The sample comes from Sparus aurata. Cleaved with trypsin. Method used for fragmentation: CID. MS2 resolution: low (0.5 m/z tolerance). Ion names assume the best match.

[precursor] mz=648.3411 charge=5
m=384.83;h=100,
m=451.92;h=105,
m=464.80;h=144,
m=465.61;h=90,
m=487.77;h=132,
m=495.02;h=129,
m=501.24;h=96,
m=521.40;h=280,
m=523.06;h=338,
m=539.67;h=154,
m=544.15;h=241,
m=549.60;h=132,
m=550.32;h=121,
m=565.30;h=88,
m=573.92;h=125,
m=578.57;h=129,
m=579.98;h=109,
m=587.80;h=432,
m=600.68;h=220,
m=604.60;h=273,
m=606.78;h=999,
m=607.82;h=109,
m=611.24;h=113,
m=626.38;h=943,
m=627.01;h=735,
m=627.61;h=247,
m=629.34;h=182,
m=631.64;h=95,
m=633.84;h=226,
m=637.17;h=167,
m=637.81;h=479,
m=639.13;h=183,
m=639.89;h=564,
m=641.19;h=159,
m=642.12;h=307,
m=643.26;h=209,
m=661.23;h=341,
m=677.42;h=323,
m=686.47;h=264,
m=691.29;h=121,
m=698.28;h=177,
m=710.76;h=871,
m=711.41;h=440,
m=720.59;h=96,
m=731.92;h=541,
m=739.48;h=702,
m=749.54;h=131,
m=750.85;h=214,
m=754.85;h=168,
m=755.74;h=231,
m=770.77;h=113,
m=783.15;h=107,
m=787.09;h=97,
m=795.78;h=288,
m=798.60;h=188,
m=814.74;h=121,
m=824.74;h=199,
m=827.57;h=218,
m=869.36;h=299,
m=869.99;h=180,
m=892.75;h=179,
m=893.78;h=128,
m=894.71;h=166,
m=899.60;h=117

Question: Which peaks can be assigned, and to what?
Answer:
y13^3 587.80
y14^3 606.78
y15^3 639.89
y16^3 677.42
y17^3 731.92
b12^2 739.48
y12^2 824.74

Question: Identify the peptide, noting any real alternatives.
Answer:
  (+229.16)-ALQESSEAYLVGLFEDTNLC(+57.02)AIHAK(+229.16) (99%)

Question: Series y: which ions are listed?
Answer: y12, y13, y14, y15, y16 and y17.